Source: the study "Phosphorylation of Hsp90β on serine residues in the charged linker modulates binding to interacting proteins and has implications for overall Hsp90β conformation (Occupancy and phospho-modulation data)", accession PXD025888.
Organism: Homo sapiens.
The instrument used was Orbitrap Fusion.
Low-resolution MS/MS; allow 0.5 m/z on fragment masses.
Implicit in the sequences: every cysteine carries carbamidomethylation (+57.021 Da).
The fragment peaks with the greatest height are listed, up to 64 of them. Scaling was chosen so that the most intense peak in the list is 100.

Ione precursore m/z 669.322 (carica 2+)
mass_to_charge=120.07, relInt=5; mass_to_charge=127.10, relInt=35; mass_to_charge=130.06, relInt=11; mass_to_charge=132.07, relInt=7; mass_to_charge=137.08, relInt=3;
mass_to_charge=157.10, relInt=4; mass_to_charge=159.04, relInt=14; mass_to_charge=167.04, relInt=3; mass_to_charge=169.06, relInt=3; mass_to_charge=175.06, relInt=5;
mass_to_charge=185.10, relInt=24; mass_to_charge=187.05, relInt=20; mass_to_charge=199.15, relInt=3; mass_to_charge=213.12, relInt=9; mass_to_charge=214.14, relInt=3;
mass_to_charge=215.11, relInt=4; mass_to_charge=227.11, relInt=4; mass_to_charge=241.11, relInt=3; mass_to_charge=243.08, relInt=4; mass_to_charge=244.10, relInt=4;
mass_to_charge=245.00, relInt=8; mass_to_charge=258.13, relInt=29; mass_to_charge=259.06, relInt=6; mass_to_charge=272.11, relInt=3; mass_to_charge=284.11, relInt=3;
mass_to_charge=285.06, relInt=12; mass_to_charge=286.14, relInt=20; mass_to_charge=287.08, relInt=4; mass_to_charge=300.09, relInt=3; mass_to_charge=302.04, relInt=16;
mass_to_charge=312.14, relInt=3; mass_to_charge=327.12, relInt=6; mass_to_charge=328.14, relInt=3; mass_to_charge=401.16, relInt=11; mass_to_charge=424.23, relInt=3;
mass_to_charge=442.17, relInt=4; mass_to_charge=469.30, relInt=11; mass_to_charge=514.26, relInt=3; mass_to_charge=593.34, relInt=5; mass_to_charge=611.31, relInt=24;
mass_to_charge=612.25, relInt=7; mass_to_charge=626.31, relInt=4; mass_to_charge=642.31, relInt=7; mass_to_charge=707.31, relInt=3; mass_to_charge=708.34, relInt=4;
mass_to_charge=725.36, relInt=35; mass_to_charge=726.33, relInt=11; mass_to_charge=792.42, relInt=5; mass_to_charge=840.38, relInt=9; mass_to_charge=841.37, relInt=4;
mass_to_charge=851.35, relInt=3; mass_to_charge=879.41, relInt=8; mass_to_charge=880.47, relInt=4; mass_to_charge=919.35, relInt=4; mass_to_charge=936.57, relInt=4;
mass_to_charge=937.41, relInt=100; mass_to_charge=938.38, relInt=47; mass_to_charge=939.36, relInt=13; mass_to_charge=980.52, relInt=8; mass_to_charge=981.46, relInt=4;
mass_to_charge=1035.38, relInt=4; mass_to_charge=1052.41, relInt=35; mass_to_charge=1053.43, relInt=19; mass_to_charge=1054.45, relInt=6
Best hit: VWDPDNPLTDR[+10.0083], probability 0.99
Mods: a heavy SILAC label on R11
Molecular formula: C52[13C]6H86N12[15N]4O20
Monoisotopic mass: 1336.6287 Da
Protein's organism: Homo sapiens
Precursor neutral mass: 1336.629 Da
Stretches of unproven order: V1-W2, L8-T9
Explained peaks: 159.04 -> immonium W, 167.04 -> y1-H2O, 185.10 -> y1, 258.13 -> a2, 286.14 -> b2, 300.09 -> y2, 401.16 -> b3 or y3, 469.30 -> y8++, 514.26 -> y4, 593.34 -> y5-H2O, 611.31 -> y5, 612.25 -> y5 M+1, 707.31 -> y6-H2O, 708.34 -> y6-NH3, 725.36 -> y6, 726.33 -> y6 M+1, 840.38 -> y7, 841.37 -> y7 M+1, 937.41 -> y8, 938.38 -> y8 M+1, 1035.38 -> y9-NH3, 1052.41 -> y9, 1053.43 -> y9 M+1